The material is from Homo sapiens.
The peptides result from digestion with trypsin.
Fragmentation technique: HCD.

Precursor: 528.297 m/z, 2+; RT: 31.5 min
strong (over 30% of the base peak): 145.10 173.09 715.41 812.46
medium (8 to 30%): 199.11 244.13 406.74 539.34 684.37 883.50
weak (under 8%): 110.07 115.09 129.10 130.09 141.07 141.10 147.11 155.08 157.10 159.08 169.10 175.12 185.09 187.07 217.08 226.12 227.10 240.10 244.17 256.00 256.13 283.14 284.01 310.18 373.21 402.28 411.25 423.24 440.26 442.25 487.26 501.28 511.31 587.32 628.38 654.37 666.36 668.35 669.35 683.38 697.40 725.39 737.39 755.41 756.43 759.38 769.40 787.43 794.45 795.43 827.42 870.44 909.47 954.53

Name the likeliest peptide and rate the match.
TAAPSVRPEK
Certainty: 99%

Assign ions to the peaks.
147.11 y1; 373.21 y3; 628.38 y5; 715.41 y6; 812.46 y7; 406.74 y7^2+; 883.50 y8; 442.25 y8^2+; 954.53 y9; 173.09 b2; 244.13 b3; 683.38 b7; 909.47 b9; 129.10 y1-H2O; 130.09 y1-NH3; 697.40 y6-H2O; 794.45 y7-H2O; 795.43 y7-NH3; 155.08 b2-H2O; 226.12 b3-H2O; 666.36 b7-NH3; 145.10 a2; 141.10 int AP-CO; 157.10 int PS-CO; 169.10 int AP; 185.09 int PS; 199.11 int PE-CO; 227.10 int PE; 256.13 int APS; 440.26 int PSVR

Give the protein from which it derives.
Ribosome biogenesis protein BOP1 (BOP1, Q14137), residues 10 to 19.